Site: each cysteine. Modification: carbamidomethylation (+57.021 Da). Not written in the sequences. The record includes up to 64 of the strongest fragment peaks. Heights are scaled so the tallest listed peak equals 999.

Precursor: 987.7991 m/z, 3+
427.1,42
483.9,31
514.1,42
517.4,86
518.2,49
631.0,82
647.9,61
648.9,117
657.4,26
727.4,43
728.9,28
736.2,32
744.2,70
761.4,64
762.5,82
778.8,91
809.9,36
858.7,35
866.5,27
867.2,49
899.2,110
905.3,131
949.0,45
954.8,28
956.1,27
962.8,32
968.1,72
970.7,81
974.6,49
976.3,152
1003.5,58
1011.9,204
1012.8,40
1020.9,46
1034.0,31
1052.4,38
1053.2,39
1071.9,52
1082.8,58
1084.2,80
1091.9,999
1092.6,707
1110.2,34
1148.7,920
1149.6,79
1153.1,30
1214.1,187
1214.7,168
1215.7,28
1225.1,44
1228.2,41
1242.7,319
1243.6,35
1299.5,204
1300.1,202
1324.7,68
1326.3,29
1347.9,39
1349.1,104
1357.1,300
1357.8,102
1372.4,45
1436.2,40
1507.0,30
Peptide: TFDNGMICAS(fo)EQAAIVDSEIYDEVKK
Estimated probability: 0.35
Observed mass: 2960.375 Da
Marked peaks:
1091.9 y19(2+)
1148.7 y20(2+)
1242.7 y22(2+)
1357.1 y24(2+)
1299.5 y23(2+)
1011.9 y18(2+)
1214.1 y21(2+)
976.3 y17(2+)
905.3 y24(3+)
899.2 y24-H2O(3+)
517.4 b5-H2O
1324.7 y11
761.4 b7-H2O
727.4 b13(2+)

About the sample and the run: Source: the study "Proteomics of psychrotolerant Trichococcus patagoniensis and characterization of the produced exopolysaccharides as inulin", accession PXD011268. Derived from Trichococcus patagoniensis. Experimental condition: strain: DSM 18806T; material: cells; treatment: growth at 30 °C; extract: French press lysate, in-gel tryptic digest; fraction: gel slice a. Proteins were subjected to digestion with trypsin. Instrument used: LTQ Orbitrap. Fragmentation used: CID. MS2 resolution: low (0.5 m/z tolerance).